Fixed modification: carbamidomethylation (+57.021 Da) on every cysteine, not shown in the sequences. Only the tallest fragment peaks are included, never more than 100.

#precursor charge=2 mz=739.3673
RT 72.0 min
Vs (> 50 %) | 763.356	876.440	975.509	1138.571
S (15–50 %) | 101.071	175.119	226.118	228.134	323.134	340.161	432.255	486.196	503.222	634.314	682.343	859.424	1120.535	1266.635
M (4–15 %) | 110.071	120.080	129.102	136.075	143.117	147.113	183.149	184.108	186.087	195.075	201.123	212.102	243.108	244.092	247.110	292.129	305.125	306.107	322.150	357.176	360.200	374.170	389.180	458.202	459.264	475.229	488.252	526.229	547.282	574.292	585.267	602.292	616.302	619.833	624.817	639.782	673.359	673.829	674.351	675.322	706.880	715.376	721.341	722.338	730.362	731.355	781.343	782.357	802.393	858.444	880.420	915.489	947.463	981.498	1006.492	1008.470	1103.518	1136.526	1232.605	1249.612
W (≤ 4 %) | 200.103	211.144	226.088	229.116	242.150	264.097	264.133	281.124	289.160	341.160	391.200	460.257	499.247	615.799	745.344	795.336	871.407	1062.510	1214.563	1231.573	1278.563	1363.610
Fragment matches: [(175.119, "y1 +R"), (432.255, "y4 +GSL"), (547.282, "y5 +D"), (634.314, "y6 +S"), (763.356, "y7 +E"), (876.440, "y8 +L"), (975.509, "y9 +V"), (1138.571, "y10 +Y"), (1266.635, "y11 +Q"), (682.343, "y12^2 +P"), (212.102, "b2 +NP"), (340.161, "b3 +Q"), (503.222, "b4 +Y"), (602.292, "b5 +V"), (715.376, "b6 +L"), (616.302, "y6-H2O"), (745.344, "y7-H2O"), (1249.612, "y11-NH3"), (624.817, "y11-H2O^2"), (673.829, "y12-NH3^2"), (195.075, "b2-NH3"), (322.150, "b3-H2O"), (323.134, "b3-NH3"), (486.196, "b4-NH3"), (585.267, "b5-NH3"), (184.108, "a2"), (475.229, "a4"), (730.362, "prec-H2O^2"), (201.123, "SL internal"), (226.118, "PQ internal"), (264.133, "QY-CO internal"), (292.129, "QY internal"), (389.180, "PQY internal"), (488.252, "PQYV internal"), (101.071, "imm Q"), (136.075, "imm Y")]
Rank 1: NPQYVLESDGSLR (confidence 0.90) / NPQYVLESDGSIR (confidence 0.10)
I/L variants: identical fragment masses.
Mods: none; Elemental formula: C63H100N18O23; Calculated monoisotopic mass: 1476.7209 Da; Error: -0.6 ppm; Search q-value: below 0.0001; Neutral mass: 1476.720 Da; Order not fixed by the main ion series: G10-L12

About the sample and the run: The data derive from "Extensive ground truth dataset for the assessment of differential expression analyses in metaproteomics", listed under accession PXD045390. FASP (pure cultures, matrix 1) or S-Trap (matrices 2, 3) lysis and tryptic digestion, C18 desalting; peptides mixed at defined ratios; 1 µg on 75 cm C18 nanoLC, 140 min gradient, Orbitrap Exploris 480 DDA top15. The peptides result from digestion with trypsin. How were the spectra acquired? On Orbitrap Exploris 480, using HCD.